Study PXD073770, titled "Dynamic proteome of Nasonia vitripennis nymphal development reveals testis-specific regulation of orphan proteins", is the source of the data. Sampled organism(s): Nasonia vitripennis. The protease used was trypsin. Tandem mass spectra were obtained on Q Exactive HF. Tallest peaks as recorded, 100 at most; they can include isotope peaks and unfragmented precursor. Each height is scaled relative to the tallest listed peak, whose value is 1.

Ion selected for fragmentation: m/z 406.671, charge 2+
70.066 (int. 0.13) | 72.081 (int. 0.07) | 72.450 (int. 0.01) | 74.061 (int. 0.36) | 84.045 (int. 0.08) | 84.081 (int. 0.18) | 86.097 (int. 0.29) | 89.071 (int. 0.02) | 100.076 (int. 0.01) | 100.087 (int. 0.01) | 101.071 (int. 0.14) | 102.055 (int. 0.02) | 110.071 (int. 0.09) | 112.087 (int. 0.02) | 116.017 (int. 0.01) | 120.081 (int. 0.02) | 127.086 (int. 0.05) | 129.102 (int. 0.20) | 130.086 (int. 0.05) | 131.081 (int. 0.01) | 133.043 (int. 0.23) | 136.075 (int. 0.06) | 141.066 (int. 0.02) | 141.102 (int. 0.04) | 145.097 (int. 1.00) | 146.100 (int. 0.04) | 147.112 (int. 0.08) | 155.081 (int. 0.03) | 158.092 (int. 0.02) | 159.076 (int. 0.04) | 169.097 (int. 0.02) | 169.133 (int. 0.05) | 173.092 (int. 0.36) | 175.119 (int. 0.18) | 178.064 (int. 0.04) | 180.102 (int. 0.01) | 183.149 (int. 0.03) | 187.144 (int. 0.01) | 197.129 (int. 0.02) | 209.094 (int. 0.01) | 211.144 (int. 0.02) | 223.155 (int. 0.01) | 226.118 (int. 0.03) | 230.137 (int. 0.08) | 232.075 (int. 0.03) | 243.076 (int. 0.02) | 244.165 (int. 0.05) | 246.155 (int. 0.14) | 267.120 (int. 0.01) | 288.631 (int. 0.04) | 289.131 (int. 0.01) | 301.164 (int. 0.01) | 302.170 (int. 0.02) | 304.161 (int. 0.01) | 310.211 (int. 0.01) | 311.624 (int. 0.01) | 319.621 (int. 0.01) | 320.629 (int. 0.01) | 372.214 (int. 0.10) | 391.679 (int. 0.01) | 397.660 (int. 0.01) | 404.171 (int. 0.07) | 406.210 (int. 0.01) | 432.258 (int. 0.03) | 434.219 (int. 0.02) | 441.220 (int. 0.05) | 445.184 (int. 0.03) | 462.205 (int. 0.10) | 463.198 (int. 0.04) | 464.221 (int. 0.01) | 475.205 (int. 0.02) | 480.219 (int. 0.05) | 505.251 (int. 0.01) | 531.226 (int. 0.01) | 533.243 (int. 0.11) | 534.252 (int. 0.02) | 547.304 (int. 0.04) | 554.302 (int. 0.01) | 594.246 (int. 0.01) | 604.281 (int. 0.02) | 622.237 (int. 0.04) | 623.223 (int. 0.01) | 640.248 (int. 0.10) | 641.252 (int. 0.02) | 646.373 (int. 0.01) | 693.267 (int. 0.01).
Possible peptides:
1. TAGM(+15.99)NM(+15.99)R [0.40]
Precursor neutral mass: 811.327 Da
Identified fragments:
74.061 → a1
112.087 → R-NH3 immonium
145.097 → a2
146.100 → a2 iso1
155.081 → b2-H2O
158.092 → y1-NH3
173.092 → b2
175.119 → y1
288.631 → y5-CH4SO++
289.131 → y5-CH4SO++ iso1
320.629 → y5++
623.223 → y5-NH3
640.248 → y5
641.252 → y5 iso1